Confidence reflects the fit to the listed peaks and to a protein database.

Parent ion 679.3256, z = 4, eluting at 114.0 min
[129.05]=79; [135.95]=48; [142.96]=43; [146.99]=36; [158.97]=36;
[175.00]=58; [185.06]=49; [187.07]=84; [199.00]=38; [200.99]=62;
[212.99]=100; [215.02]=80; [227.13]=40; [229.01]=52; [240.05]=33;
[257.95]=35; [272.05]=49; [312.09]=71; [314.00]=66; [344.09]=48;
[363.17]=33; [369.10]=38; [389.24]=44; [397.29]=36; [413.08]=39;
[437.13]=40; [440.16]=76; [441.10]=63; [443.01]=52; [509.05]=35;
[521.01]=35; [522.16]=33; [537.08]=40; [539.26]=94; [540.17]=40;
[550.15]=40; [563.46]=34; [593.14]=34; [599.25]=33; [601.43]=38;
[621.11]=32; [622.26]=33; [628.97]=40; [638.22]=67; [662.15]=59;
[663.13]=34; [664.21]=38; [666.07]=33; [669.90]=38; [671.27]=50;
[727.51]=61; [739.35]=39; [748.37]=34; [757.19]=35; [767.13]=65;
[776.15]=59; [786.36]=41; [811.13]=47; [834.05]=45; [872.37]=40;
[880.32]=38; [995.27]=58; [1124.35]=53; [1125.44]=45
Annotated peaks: W immonium = 158.97; y1 = 175.00; b2 = 257.95; y2 = 312.09; y3 = 440.16; y4 = 539.26; y4 iso1 = 540.17; y5 = 638.22; y11^2 = 669.90; y12^2 = 727.51; b12^2 = 739.35; b6 = 757.19; y6 = 767.13; y13^2 = 776.15; y7 = 880.32; y8 = 995.27; y9 = 1124.35; y9 iso1 = 1125.44
Peptide: EKWLAEMEM[+15.9949]PDTLEDLEVVQHR
Probability correct: 0.75
Runners-up: EKWLAEM[+15.9949]EMPDTLEDLEVVQHR [0.25]
These differ only in where the modification sits.
From protein: Spectrin beta chain, erythrocytic (SPTB, P11277)
Neutral mass: 2713.273 Da

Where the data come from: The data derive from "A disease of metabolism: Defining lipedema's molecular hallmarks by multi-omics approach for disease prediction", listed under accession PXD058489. The sample analysed here came from Homo sapiens. Protease for the digest: trypsin. The instrument was Orbitrap Fusion Lumos. The fragment scans are low resolution (about ±0.5 m/z).